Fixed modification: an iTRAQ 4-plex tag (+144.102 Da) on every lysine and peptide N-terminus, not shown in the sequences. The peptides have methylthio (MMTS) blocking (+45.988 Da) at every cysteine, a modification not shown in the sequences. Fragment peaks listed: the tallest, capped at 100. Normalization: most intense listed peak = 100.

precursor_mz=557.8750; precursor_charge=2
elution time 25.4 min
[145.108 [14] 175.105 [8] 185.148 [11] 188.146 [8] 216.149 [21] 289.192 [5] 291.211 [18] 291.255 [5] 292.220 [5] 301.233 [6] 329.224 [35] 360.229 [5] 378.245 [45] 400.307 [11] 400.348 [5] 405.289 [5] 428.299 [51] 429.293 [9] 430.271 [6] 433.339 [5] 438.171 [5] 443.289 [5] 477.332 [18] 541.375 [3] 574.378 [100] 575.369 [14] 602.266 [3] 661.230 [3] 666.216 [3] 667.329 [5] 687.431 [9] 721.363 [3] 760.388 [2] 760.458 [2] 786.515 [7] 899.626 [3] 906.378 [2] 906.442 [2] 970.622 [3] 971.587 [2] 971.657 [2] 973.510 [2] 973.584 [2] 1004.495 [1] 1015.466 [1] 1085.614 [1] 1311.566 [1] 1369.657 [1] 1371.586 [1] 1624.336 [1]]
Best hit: ALVIPVSK
How sure: good, 95%
Calculated mass: 1113.7365 Da | Explained intensity: 66% | Neutral mass: 1113.735 Da | Stretches of unproven order: P5-V6
Matched peaks:
m/z 574.378: y4
m/z 428.299: b3
m/z 378.245: y2
m/z 329.224: b2
m/z 216.149: b1
m/z 291.211: y1
m/z 145.108: tag ion
m/z 400.307: a3
m/z 786.515: y6
m/z 301.233: a2
m/z 360.229: y2-H2O
m/z 541.375: b4

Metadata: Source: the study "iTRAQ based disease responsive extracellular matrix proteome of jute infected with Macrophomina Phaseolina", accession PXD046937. The sample was prepared from Corchorus olitorius. Experimental condition: run type: fraction series; material: seedling extracellular matrix; extract: CaCl2-extracted cell wall proteins; itraq mix: uninfected control (114), Macrophomina phaseolina infected 24 h (115), 48 h (116), 96 h (117); fraction: SCX fraction 2. Digested with trypsin. For these measurements the instrument was TripleTOF 6600.